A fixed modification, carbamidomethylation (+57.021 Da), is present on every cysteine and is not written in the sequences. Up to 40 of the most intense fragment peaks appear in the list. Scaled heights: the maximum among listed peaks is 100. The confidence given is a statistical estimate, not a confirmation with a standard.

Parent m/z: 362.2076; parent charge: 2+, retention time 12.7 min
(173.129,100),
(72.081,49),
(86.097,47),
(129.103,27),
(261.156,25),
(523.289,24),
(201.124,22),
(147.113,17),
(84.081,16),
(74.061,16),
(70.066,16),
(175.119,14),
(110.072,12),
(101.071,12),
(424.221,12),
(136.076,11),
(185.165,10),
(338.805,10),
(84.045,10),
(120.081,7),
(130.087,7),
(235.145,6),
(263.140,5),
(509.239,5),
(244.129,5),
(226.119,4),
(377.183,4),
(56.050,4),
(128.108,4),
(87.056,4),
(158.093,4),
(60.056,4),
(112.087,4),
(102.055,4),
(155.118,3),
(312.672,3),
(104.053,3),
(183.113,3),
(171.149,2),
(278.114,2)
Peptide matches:
- TVVYGGK (confidence 0.95)
Mods: none; Molecular formula: C33H54N8O10; Calculated monoisotopic mass: 722.3963 Da; Mass error: +6.0 ppm; Backbone bonds with an ion: 4 of 6; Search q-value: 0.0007; Source protein: Alpha-aminoadipic semialdehyde dehydrogenase (Aldh7a1, Q9DBF1); Protein positions: 394-400; Cleavage: one end was not made by the enzyme; Residues the ladder does not order: T1-V2
Peak annotations: 72.081 -> imm V, 74.061 -> a1, 84.081 -> imm K-NH3, 129.103 -> y1-H2O, 130.087 -> y1-NH3, 136.076 -> imm Y, 147.113 -> y1, 173.129 -> a2, 183.113 -> b2-H2O, 201.124 -> b2, 235.145 -> VY-CO internal, 244.129 -> y3-NH3, 261.156 -> y3, 263.140 -> VY internal, 278.114 -> YGG internal, 377.183 -> VYGG internal, 424.221 -> y4, 523.289 -> y5

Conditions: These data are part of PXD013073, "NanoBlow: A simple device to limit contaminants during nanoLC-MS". The sample derives from Mus musculus. The sample: material: brain tryptic digest; dose: 100 ng peptide injected. Protein cleavage by trypsin. Instrument and fragmentation method: Q Exactive, HCD.